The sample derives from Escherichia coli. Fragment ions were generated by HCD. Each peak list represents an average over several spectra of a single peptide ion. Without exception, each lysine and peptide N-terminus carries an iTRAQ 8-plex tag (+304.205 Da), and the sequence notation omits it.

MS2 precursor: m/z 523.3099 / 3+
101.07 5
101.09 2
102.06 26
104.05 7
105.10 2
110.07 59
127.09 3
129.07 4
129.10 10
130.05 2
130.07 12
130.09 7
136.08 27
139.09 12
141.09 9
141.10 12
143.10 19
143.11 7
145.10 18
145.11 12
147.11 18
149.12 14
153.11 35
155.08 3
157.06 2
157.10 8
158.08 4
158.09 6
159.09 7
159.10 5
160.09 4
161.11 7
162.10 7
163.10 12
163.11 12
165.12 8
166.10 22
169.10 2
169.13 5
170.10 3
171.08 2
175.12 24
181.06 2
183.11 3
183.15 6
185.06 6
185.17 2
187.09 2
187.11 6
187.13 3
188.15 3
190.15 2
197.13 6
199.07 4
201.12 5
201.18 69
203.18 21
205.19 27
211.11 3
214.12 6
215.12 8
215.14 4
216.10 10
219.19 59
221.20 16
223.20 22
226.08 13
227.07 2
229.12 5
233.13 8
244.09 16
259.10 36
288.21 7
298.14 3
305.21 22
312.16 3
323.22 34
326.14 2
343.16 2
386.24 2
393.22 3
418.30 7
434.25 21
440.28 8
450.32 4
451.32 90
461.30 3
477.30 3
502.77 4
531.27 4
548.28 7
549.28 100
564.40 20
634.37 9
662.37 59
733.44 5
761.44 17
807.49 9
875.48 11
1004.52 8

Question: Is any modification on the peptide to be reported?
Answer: No modification to report.

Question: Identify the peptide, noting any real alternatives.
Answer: EDLVNEIK 0.99

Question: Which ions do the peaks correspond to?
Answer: {"451.32": "y_1", "564.40": "y_2", "807.49": "y_4", "434.25": "b_1", "549.28": "b_2", "662.37": "b_3", "761.44": "b_4", "875.48": "b_5", "1004.52": "b_6", "531.27": "b_2-H2O", "634.37": "a_3", "733.44": "a_4", "343.16": "int VNE", "102.06": "Imm-E", "305.21": "intact tag"}

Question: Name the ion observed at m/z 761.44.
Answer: It is b_4 at m/z 761.44: the first 4 residues (EDLV), charge 1+.

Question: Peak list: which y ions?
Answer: y1, y2 and y4.

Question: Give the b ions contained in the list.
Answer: b1, b2, b3, b4, b5 and b6.